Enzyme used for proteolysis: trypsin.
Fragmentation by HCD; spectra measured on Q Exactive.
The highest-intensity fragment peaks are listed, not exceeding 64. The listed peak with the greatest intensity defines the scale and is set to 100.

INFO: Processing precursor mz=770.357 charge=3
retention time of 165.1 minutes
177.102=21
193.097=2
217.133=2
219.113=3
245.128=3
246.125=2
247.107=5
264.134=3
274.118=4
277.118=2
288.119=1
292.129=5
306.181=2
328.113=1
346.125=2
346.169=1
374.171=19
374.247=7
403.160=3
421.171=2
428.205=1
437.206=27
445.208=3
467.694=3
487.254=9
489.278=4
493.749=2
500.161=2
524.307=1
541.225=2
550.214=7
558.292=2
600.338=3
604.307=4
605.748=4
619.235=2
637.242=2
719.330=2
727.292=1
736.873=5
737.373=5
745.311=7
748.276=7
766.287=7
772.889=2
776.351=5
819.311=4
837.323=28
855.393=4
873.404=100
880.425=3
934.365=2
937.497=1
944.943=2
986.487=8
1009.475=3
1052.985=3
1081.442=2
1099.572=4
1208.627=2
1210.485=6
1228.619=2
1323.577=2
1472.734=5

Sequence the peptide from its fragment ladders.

The precursor ion (m/z 770.357, charge 3+) has a neutral mass of 2308.049 Da.

From the C-terminus, the y series, with water plus one proton (19.018) as its origin:
y(n) 374.247: +355.229 = a stretch of undetermined residues
y(n) 489.278: +115.031 = D
y(n) 604.307: +115.029 = D
y(n) 719.330: +115.023 = D
y(n) 776.351: +57.021 = G
y(n) 873.404: +97.053 = P
y(n) 986.487: +113.083 = L/I
y(n) 1099.572: +113.085 = L/I
y(n) 1228.619: +129.047 = E
y(n) 1472.734: +244.115 = a gap consistent with F + P, or L/I + M
Spacing between the final y ion and MH+: 836.32 = a stretch of undetermined residues

We read the b series from the N-terminus, starting from a proton (1.007):
b2 292.129: +291.122 = a gap consistent with Q + Y
b3 421.171: +129.042 = E
b4 550.214: +129.043 = E
b5 637.242: +87.028 = S
b6 766.287: +129.045 = E
b7 837.323: +71.036 = A
b9 1081.442: +244.119 = a gap consistent with F + P, or L/I + M
b10 1210.485: +129.043 = E
b11 1323.577: +113.092 = L/I

Sequence with mass gaps: (291.122 Da)EESEA(244.119 Da)ELLPGDDD(355.229 Da). Any L could be I.

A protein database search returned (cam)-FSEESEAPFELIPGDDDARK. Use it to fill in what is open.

291.122 = (cam)-FS (calculated 291.122)
244.119 = PF (calculated 244.121)
355.229 = ARK (calculated 355.233)
Calculated mass 2308.050 Da; observed 2308.049 Da.

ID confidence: 0.85
Matched peaks: a1 at 177.102, PF-CO internal at 217.133, PF internal at 245.128, a2 at 264.134, b2-H2O at 274.118, FE internal at 277.118, SEA internal at 288.119, b2 at 292.129, SEE-H2O internal at 328.113, SEE internal at 346.125, PFE internal at 374.171, y3 at 374.247, b3-H2O at 403.160, b3 at 421.171, y8-H2O 2+ at 428.205, y8 2+ at 437.206, EAPF internal at 445.208, PFEL internal at 487.254, y4 at 489.278, y9 2+ at 493.749, PGDDD internal at 500.161, b4 at 550.214, PFELI internal at 600.338, y5 at 604.307, b5-H2O at 619.235, b5 at 637.242, y6 at 719.330, y13 2+ at 736.873, y13 2+ M+1 at 737.373, b6-H2O at 748.276, b6 at 766.287, y7 at 776.351, b7-H2O at 819.311, b7 at 837.323, y8-H2O at 855.393, y8 at 873.404, y16 2+ at 880.425, y17 2+ at 944.943, y9 at 986.487, y18 2+ at 1009.475, y19 2+ at 1052.985, b9 at 1081.442, y10 at 1099.572, b10 at 1210.485, y11 at 1228.619, b11 at 1323.577, y13 at 1472.734